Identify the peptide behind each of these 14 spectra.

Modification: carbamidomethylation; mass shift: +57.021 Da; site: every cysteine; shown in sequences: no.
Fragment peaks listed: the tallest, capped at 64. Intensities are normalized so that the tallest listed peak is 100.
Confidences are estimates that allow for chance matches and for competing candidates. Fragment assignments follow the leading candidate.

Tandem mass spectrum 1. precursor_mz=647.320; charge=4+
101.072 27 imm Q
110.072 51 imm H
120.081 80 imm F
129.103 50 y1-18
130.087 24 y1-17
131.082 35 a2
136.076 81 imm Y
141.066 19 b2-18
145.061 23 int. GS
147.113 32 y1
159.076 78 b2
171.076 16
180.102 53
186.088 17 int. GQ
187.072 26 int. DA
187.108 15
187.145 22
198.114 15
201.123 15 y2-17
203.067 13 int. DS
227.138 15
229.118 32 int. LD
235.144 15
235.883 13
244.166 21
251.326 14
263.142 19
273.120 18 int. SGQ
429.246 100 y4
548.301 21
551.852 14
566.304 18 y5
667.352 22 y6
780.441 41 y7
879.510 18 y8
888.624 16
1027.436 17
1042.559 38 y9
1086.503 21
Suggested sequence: TGSGIHGFTLDADSGQYVLTHPNAK
Probability correct: 0.90
Could also be: none close
Modifications: none; Monoisotopic mass: 2585.2510 Da; Bond coverage: 8 of 24

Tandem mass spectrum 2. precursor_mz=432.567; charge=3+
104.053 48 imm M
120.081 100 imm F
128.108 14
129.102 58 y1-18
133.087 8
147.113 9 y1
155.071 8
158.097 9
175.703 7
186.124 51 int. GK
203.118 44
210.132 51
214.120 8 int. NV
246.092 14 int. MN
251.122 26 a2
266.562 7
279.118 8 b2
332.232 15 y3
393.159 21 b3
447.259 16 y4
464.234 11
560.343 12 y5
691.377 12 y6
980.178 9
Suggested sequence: FMNVLMLDGKK
Probability correct: 0.99
Could also be: none close
Modifications: none; Monoisotopic mass: 1294.6778 Da; Bond coverage: 7 of 10

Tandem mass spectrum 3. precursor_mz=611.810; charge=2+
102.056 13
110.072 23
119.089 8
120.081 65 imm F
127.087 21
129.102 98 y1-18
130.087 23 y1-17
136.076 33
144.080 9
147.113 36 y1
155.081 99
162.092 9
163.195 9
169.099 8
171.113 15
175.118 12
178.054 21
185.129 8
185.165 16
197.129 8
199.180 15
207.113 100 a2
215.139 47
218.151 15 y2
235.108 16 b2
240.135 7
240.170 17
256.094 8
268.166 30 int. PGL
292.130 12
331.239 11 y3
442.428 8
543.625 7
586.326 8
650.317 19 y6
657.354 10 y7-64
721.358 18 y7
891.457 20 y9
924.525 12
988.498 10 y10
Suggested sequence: SFPGLAGM[Oxidation]DLAK
Probability correct: 0.99
Could also be: none close
Modifications: oxidation on M8; Monoisotopic mass: 1221.6064 Da; Bond coverage: 7 of 11

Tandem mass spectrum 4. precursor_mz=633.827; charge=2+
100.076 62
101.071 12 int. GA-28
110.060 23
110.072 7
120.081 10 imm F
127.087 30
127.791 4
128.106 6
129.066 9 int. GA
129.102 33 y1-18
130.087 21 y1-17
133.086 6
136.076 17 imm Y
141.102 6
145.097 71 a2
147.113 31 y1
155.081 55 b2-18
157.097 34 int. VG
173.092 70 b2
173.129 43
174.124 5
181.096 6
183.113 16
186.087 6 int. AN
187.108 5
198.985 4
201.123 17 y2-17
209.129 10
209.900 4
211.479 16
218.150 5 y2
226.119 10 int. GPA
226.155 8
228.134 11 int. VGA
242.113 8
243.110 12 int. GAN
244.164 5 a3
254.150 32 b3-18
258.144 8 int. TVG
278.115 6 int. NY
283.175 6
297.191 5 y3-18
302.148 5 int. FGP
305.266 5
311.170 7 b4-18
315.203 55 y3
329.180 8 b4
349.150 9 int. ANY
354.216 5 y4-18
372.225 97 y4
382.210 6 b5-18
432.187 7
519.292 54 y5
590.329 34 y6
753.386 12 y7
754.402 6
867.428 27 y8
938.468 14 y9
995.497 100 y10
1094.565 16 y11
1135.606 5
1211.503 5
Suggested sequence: ATVGANYAFGPAK
Probability correct: 0.99
Could also be: none close
Modifications: none; Monoisotopic mass: 1265.6404 Da; Bond coverage: 11 of 12

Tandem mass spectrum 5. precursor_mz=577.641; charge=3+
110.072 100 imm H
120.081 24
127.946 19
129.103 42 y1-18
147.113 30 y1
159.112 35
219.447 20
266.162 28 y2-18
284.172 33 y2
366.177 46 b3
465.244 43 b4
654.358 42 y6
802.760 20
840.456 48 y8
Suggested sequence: EVHVPETVSVADLAHK
Probability correct: 0.90
Could also be: none close
Modifications: none; Monoisotopic mass: 1729.8999 Da; Bond coverage: 6 of 15

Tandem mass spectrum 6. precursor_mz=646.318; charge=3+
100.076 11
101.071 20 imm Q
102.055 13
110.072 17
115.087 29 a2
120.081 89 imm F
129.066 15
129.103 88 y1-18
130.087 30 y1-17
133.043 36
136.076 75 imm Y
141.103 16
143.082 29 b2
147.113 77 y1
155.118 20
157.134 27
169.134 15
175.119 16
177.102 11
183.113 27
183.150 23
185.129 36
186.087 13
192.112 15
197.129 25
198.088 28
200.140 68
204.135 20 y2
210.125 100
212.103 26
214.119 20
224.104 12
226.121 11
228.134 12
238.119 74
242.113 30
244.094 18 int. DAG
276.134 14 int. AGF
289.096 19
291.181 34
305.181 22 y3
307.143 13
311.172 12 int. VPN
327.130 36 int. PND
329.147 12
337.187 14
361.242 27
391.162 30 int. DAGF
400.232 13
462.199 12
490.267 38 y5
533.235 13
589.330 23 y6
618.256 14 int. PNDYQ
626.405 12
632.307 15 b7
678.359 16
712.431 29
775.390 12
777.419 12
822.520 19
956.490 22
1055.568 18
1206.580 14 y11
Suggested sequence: AAVDAGFVPNDYQVGQTGK
Probability correct: 0.90
Could also be: none close
Modifications: none; Monoisotopic mass: 1935.9327 Da; Bond coverage: 8 of 18

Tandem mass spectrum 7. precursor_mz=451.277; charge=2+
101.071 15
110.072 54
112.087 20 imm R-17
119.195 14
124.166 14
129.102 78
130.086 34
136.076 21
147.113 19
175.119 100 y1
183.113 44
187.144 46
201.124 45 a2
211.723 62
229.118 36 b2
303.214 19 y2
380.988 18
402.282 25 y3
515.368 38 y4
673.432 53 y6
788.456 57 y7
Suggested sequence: LDGTLVKR
Probability correct: 0.99
Could also be: none close
Modifications: none; Monoisotopic mass: 900.5393 Da; Bond coverage: 6 of 7

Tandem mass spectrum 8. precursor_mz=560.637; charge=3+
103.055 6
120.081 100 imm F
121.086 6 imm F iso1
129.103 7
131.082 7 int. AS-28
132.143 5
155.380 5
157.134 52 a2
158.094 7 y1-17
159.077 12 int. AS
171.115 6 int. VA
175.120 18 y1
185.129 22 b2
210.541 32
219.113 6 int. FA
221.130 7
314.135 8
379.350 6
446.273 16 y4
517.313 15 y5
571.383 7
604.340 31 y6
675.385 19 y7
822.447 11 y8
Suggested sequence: ALETTVAATFASAGTLR
Probability correct: 0.90
Could also be: none close
Modifications: none; Monoisotopic mass: 1678.8890 Da; Bond coverage: 7 of 16

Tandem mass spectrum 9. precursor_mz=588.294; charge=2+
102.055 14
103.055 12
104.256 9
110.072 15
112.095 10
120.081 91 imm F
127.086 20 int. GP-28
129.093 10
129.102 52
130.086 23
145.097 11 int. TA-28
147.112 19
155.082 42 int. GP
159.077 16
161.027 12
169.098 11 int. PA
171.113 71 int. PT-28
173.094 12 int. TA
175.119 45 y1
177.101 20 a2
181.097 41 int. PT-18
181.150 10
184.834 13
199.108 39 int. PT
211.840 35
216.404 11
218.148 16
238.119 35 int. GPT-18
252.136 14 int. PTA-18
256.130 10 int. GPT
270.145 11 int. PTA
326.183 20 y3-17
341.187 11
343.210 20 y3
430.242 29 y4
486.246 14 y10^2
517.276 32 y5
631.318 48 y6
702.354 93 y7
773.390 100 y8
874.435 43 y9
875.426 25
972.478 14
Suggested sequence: FGPTAANSSPAR
Probability correct: 0.99
Could also be: none close
Modifications: none; Monoisotopic mass: 1174.5731 Da; Bond coverage: 9 of 11

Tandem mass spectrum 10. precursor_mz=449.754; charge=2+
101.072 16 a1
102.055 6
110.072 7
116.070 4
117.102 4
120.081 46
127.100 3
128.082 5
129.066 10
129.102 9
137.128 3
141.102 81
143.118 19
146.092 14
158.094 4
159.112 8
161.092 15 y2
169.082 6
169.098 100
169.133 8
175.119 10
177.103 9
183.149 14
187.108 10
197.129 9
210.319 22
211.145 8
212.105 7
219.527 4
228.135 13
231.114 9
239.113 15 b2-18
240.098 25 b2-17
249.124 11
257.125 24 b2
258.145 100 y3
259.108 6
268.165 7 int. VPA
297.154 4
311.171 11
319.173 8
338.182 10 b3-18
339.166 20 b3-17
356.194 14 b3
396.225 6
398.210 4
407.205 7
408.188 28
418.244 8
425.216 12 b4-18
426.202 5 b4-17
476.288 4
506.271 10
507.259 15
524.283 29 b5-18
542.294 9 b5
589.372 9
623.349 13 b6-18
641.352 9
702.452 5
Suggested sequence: QQVSVVPAA
Probability correct: 0.99
Could also be: none close
Modifications: none; Monoisotopic mass: 897.4920 Da; Bond coverage: 5 of 8

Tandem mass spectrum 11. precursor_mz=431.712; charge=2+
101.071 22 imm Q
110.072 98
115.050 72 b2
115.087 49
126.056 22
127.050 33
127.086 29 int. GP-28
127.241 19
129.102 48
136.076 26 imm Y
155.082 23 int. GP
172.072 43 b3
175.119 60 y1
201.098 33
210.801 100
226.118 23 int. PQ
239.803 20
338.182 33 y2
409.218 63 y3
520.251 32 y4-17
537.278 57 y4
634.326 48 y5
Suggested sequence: GGGGPQAYR
Probability correct: 0.99
Could also be: none close
Modifications: none; Monoisotopic mass: 861.4093 Da; Bond coverage: 7 of 8

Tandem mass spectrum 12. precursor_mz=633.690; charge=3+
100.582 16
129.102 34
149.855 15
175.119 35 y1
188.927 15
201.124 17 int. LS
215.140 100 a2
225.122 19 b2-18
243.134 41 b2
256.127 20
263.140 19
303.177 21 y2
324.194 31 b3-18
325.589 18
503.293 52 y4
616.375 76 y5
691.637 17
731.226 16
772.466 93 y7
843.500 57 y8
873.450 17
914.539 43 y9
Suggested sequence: EIVATTAADIAAGVLSLQR
Probability correct: 0.90
Could also be: none close
Modifications: none; Monoisotopic mass: 1898.0473 Da; Bond coverage: 8 of 18

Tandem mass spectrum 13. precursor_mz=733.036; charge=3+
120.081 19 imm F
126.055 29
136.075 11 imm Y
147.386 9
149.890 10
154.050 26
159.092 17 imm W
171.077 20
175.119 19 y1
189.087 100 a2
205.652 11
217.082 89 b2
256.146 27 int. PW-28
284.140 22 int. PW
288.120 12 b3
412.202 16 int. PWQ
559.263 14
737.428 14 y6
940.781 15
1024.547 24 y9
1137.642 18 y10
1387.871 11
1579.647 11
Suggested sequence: SEADPWQFVITADYALSKR
Probability correct: 0.90
Could also be: none close
Modifications: none; Monoisotopic mass: 2196.0851 Da; Bond coverage: 6 of 18

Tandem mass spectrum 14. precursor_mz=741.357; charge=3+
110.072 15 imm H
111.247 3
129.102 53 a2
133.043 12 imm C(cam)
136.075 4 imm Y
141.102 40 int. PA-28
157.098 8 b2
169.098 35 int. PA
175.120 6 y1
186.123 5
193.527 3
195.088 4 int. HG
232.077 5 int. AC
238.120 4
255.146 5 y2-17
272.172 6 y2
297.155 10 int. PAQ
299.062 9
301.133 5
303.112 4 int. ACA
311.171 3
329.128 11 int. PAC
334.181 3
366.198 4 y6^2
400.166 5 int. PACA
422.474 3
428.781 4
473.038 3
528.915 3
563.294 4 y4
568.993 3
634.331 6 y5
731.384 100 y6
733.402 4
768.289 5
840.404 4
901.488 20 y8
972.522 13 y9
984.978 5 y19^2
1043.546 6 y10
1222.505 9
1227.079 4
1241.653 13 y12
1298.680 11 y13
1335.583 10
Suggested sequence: GVPACAACHGPTAAGIPAQYPR
Probability correct: 0.99
Could also be: none close
Modifications: only the fixed ones; Monoisotopic mass: 2221.0521 Da; Bond coverage: 12 of 21

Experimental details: The biological material was derived from Cupriavidus necator H16. The digesting enzyme was trypsin. The instrument was Q Exactive HF. Charge deconvolution was applied to those fragments whose charge was readable.